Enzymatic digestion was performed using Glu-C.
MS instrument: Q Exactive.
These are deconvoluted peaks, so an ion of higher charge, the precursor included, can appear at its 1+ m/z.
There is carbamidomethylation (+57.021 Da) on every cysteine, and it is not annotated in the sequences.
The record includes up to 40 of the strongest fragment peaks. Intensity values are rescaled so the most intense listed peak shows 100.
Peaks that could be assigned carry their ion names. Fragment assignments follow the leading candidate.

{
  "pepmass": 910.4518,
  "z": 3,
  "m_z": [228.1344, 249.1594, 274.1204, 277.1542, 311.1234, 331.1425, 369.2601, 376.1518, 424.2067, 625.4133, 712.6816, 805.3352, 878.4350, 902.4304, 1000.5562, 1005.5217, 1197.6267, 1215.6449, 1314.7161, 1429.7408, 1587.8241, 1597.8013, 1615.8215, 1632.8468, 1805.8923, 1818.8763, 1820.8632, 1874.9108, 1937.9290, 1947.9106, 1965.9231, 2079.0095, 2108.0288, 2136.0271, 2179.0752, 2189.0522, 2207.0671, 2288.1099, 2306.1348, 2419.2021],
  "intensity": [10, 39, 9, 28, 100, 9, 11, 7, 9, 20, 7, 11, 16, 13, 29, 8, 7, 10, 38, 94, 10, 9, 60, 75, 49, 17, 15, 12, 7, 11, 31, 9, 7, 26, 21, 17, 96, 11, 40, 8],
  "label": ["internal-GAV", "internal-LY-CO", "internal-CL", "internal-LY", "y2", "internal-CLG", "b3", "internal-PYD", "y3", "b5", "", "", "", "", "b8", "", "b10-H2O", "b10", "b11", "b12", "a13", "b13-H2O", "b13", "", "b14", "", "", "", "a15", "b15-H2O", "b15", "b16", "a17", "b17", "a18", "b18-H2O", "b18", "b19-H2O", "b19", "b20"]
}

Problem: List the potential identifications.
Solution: VIRKQPYDNTVDWW[+3.9949]CLGAVLYE [0.85]

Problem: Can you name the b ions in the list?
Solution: b3, b5, b8, b10, b11, b12, b13, b14, b15, b16, b17, b18, b19 and b20.

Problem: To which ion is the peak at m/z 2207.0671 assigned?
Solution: The m/z 2207.0671 peak is b18, meaning the first 18 residues (VIRKQPYDNTVDWWCLGA), charge 1+.

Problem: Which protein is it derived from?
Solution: Serine/threonine-protein kinase Sgk3 (SGK3, Q96BR1), residues 332 to 353.